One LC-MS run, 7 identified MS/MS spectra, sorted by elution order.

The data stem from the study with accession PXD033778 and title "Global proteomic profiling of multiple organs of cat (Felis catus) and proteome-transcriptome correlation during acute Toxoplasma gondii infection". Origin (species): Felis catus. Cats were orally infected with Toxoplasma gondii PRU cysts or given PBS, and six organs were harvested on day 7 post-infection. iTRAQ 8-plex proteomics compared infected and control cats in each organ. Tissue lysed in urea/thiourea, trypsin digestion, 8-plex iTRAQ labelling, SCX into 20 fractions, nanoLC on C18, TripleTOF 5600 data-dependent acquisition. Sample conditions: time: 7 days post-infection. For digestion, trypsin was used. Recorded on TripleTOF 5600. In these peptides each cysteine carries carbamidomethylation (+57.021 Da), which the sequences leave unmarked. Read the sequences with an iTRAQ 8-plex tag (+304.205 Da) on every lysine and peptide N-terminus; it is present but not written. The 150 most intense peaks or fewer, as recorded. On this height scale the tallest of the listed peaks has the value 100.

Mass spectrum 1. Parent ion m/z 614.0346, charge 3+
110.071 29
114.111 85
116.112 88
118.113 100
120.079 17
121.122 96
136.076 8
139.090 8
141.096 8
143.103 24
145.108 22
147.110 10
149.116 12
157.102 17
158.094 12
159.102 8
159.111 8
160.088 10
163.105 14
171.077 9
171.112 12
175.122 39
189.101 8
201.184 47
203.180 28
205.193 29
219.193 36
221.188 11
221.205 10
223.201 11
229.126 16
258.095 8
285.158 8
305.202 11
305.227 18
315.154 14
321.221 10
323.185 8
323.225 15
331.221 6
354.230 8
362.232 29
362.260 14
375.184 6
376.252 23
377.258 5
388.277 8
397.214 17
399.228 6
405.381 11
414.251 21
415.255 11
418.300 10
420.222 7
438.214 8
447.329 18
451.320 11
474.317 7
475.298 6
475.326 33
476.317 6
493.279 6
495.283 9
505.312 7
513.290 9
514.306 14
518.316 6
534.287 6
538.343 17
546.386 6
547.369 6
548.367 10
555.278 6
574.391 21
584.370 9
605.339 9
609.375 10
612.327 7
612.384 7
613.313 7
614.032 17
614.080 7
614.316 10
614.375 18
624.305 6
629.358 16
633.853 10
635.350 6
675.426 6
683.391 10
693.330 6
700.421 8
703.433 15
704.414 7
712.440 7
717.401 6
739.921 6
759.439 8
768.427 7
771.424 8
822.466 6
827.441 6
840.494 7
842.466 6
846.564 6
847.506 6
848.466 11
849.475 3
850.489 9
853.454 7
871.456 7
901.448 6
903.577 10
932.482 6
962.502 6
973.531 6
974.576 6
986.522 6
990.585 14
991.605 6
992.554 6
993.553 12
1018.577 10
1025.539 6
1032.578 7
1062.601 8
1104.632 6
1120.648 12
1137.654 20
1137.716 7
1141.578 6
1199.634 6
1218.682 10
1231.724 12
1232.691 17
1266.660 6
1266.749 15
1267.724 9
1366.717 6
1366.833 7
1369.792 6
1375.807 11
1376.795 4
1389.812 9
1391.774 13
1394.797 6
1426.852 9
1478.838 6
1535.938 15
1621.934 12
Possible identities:
1. GIVEFSGKPAAR (confidence 99%)
Modified residues: only the fixed ones; Mass error: -0.4 ppm; Stretches of unproven order: none
Assigned peaks: 118.113 reporter ion; 121.122 reporter ion; 116.112 reporter ion; 114.111 reporter ion; 175.122 y1; 475.326 b2; 362.232 b1; 414.251 y4; 574.391 b3; 1137.654 y8; 447.329 a2; 397.214 y4-17; 229.126 y2-17; 703.433 b4; 990.585 y7; 158.094 y1-17; 1120.648 y8-17; 415.255 y4 M+1; 903.577 y6; 633.853 y9^2; 683.391 y10^2; 850.489 b5; 1426.852 b8; 159.102 y3^2; 846.564 y5; 546.386 a3

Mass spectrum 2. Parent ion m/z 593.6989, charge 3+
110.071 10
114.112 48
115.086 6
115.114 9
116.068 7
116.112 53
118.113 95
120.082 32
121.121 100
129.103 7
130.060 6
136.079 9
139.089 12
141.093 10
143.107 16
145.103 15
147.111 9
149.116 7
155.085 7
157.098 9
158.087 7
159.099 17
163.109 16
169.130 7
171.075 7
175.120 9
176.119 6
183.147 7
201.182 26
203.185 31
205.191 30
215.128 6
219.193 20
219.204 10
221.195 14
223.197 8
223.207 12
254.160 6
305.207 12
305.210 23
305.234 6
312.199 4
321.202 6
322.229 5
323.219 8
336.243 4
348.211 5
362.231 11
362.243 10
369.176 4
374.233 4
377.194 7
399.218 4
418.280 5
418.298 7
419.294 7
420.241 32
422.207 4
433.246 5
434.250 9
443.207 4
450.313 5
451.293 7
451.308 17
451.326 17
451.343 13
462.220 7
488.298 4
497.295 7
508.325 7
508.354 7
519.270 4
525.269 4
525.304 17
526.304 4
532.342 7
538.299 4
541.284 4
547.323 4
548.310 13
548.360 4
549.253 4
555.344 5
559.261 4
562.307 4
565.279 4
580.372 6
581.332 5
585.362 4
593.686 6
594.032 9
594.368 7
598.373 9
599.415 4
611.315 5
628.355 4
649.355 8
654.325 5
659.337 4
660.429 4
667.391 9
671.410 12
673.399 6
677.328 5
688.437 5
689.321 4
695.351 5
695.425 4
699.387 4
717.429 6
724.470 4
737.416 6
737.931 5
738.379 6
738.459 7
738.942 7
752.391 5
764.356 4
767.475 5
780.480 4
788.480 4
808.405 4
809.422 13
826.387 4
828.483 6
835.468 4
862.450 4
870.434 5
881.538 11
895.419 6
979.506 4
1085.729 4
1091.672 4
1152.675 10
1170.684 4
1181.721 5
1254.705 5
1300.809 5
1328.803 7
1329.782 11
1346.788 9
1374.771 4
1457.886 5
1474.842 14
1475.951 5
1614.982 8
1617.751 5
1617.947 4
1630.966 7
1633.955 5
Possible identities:
1. LNRPLTLSEK (confidence 90%)
Modified residues: only the fixed ones; Mass error: -7.1 ppm; Stretches of unproven order: P4-L5
Assigned peaks: 121.121 reporter ion; 118.113 reporter ion; 116.112 reporter ion; 114.112 reporter ion; 451.326 y1; 671.410 b3-17; 881.538 y5; 115.114 reporter ion; 667.391 y3; 532.342 b2; 1328.803 b9; 418.298 b1; 580.372 y2; 767.475 b4-18; 1181.721 b8-18; 688.437 b3; 780.480 y4; 1091.672 y7

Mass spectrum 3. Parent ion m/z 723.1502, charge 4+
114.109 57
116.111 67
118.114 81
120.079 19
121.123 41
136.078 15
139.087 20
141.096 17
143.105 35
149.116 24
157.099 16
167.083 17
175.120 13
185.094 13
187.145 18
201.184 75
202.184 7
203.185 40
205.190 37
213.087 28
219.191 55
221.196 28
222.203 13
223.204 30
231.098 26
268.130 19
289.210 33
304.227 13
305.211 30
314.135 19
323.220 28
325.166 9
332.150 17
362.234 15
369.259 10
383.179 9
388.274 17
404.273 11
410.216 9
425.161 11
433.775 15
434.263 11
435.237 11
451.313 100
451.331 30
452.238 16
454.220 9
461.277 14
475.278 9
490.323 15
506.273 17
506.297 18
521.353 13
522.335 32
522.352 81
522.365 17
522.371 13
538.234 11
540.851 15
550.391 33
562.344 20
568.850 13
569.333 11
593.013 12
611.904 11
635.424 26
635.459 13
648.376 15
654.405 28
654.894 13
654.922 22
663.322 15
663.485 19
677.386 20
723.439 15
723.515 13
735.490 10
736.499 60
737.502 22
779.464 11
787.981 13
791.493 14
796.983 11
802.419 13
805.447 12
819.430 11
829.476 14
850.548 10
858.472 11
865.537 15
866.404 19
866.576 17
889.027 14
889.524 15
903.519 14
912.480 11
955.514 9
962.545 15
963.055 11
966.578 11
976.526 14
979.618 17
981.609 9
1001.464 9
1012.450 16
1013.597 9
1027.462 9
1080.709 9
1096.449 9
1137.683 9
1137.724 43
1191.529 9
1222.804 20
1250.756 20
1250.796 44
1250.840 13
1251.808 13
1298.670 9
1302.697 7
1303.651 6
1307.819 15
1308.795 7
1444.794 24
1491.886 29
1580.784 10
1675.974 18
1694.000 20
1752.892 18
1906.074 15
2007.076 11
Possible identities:
1. SNPSENEEKEAQFQLVK (confidence 90%)
Modified residues: only the fixed ones; Mass error: +2.4 ppm; Stretches of unproven order: S1-N2, P3-E5, N6-E10, Q12-Q14
Assigned peaks: 451.313 y1; 118.114 reporter ion; 116.111 reporter ion; 114.109 reporter ion; 1137.724 y7; 550.391 y2; 663.485 y3; 1752.892 b10; 506.297 b2; 819.430 b5; 912.480 b11^2

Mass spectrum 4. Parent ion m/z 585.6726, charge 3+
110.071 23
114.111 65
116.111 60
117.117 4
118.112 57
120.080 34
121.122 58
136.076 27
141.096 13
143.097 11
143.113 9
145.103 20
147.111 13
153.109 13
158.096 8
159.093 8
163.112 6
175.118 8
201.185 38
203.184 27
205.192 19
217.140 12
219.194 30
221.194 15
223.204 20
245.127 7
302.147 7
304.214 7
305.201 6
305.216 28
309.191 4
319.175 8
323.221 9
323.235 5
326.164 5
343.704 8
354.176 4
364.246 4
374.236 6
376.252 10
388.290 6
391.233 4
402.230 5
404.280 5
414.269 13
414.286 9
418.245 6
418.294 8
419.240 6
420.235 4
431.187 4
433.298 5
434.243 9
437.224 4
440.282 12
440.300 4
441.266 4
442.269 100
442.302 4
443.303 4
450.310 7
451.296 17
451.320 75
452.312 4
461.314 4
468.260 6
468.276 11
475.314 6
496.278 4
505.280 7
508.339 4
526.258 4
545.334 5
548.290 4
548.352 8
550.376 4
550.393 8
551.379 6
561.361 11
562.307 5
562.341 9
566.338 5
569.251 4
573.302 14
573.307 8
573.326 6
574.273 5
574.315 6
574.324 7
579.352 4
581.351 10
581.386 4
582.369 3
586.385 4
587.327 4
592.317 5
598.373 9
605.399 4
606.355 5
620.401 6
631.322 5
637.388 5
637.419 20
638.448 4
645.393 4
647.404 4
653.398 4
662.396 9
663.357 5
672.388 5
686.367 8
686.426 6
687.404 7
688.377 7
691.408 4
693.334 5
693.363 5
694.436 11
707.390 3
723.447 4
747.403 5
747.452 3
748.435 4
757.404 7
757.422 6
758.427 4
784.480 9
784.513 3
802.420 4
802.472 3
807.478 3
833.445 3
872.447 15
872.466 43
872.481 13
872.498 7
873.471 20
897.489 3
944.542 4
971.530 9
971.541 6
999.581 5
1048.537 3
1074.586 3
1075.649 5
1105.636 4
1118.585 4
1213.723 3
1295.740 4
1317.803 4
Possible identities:
1. HMLADVFSVK (confidence 99%)
Modified residues: only the fixed ones; Mass error: -2.9 ppm; Stretches of unproven order: none
Assigned peaks: 442.269 b1; 451.320 y1; 114.111 reporter ion; 116.111 reporter ion; 121.122 reporter ion; 118.112 reporter ion; 872.466 b5; 305.216 tag ion; 110.071 Imm-H; 873.471 b5 M+1; 637.419 y3; 414.269 a1; 971.530 b6; 784.480 y4; 343.704 b3^2; 573.307 b2; 550.393 y2; 757.422 b4; 574.315 b2 M+1; 620.401 y3-17; 1295.740 y9-18; 758.427 b4 M+1; 117.117 reporter ion; 1118.585 b7

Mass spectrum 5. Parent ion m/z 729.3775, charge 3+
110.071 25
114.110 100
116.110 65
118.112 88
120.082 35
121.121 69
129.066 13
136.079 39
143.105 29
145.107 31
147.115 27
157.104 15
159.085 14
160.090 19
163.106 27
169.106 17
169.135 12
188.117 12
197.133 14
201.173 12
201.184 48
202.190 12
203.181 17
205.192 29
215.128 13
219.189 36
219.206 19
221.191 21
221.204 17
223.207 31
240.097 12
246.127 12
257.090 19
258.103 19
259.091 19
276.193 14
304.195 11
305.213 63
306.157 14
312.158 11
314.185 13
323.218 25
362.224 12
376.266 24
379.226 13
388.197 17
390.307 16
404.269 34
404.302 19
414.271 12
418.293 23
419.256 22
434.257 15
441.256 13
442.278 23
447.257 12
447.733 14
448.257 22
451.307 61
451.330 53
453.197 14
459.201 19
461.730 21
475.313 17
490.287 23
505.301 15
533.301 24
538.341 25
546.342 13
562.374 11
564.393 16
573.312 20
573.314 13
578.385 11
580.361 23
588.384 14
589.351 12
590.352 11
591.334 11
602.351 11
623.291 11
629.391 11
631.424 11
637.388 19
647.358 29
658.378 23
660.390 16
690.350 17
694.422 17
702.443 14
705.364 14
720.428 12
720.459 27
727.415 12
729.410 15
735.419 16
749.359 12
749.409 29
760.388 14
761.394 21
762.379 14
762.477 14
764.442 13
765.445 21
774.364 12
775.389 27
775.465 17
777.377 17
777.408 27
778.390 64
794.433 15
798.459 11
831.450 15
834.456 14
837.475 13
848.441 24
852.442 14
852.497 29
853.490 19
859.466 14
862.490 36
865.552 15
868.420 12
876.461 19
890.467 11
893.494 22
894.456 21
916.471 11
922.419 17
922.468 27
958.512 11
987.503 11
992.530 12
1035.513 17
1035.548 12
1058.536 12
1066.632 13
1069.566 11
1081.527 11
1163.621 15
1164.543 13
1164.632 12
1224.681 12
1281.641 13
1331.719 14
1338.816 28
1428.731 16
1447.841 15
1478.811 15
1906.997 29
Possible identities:
1. HMMAFIEQEANEK (confidence 90%)
Modified residues: only the fixed ones; Mass error: -0.7 ppm; Stretches of unproven order: M3-A4, E7-E9, A10-N11
Assigned peaks: 114.110 reporter ion; 118.112 reporter ion; 121.121 reporter ion; 116.110 reporter ion; 305.213 tag ion; 922.468 b5; 775.389 b4; 110.071 Imm-H; 442.278 b1; 580.361 y2; 765.445 y4; 461.730 b5^2; 573.312 b2; 876.461 y5-18; 388.197 b4^2; 1035.548 b6; 868.420 b12^2; 414.271 a1

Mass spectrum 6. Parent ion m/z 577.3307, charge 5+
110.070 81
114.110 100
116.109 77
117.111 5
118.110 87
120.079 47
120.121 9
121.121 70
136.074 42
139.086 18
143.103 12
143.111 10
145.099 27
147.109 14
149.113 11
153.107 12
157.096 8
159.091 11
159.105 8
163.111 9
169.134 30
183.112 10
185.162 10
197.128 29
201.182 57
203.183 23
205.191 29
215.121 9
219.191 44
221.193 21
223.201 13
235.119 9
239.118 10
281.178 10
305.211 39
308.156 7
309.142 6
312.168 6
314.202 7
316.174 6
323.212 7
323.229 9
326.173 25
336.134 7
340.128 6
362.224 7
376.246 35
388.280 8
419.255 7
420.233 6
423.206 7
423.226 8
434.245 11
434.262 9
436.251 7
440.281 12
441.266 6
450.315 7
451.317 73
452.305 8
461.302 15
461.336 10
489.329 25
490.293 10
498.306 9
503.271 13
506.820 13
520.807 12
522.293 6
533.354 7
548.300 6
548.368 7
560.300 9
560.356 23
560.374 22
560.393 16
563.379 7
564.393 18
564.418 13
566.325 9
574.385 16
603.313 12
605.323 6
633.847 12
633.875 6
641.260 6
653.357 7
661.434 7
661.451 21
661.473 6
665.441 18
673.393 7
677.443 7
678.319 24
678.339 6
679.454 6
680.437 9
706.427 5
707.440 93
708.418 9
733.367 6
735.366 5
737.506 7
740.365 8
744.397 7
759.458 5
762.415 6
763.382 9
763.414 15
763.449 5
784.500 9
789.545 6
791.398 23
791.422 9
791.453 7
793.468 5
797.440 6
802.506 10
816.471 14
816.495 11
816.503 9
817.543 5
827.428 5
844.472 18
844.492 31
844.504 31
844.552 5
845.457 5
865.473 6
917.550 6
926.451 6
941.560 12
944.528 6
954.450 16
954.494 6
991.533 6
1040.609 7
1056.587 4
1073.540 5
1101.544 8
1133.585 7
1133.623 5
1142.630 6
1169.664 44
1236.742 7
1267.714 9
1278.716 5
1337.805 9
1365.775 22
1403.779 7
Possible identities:
1. ALAFHPVEPVLVTASEDHTLK (confidence 99%)
Modified residues: only the fixed ones; Mass error: +0.3 ppm; Stretches of unproven order: L11-V12, T13-A14, S15-D17
Assigned peaks: 114.110 reporter ion; 707.440 b4; 118.110 reporter ion; 110.070 Imm-H; 116.109 reporter ion; 451.317 y1; 121.121 reporter ion; 1169.664 b8; 305.211 tag ion; 376.246 b1; 844.504 b5; 489.329 b2; 560.374 b3; 1365.775 b10; 665.441 y3; 564.393 y2; 633.847 b9^2; 941.560 b6; 520.807 b7^2; 461.336 a2; 802.506 y4; 784.500 y4-18; 816.503 a5; 120.121 reporter ion; 1040.609 b7; 653.357 y9^2; 522.293 int. PVEPV; 117.111 reporter ion; 1133.623 y7

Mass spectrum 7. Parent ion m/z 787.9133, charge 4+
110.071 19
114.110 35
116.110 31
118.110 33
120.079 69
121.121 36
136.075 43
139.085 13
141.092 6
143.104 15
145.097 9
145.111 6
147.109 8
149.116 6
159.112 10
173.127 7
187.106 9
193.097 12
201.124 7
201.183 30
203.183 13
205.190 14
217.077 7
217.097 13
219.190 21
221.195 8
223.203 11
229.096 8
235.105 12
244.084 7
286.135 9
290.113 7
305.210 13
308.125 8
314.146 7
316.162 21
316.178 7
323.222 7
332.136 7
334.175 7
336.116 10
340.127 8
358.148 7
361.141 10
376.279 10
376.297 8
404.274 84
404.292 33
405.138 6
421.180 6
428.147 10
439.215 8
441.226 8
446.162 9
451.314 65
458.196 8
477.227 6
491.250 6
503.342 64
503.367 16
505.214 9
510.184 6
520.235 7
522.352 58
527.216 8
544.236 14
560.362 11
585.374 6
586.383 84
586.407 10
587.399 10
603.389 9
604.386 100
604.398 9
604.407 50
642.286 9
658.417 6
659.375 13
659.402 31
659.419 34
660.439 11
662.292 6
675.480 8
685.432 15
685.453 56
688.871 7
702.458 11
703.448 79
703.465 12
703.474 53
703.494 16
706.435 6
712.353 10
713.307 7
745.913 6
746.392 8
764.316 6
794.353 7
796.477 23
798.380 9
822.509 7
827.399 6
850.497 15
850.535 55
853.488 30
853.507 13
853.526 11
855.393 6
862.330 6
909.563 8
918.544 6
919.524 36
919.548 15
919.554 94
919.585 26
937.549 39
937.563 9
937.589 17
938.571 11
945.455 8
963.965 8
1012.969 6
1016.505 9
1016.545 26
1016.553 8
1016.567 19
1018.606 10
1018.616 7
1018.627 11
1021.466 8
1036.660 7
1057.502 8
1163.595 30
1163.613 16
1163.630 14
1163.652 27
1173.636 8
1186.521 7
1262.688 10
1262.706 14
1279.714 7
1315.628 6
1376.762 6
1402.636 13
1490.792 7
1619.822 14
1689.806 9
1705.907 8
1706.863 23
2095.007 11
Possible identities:
1. VVTVFSVADGYSENNVFYGHHAK (confidence 99%)
Modified residues: only the fixed ones; Mass error: +0.1 ppm; Stretches of unproven order: V7-A8
Assigned peaks: 919.554 b6-18; 404.274 b1; 586.383 b3-18; 451.314 y1; 503.342 b2; 522.352 y2; 685.453 b4-18; 850.535 b5; 136.075 Imm-Y; 121.121 reporter ion; 114.110 reporter ion; 659.419 y3; 118.110 reporter ion; 116.110 reporter ion; 853.488 y5; 1706.863 y12; 796.477 y4; 316.162 int. VFS-18; 110.071 Imm-H; 1619.822 y11; 1163.630 y7; 217.097 int. FS-18; 305.210 tag ion; 235.105 int. FS; 703.465 b4; 1018.627 b7-18; 2095.007 y16-18; 1262.688 y8; 336.116 int. DGY; 159.112 int. SV-28; 376.279 a1; 604.398 b3; 187.106 int. SV; 505.214 int. FYGH; 937.563 b6; 1689.806 y12-17; 963.965 y14^2; 1021.466 y15^2; 1016.553 y6; 909.563 a6; 308.125 int. GYS; 290.113 int. GYS-18; 358.148 int. YGH; 688.871 y9^2; 1490.792 y10; 1279.714 b10; 173.127 int. VT-28; 201.124 int. VT; 334.175 int. VFS; 1012.969 y15-17^2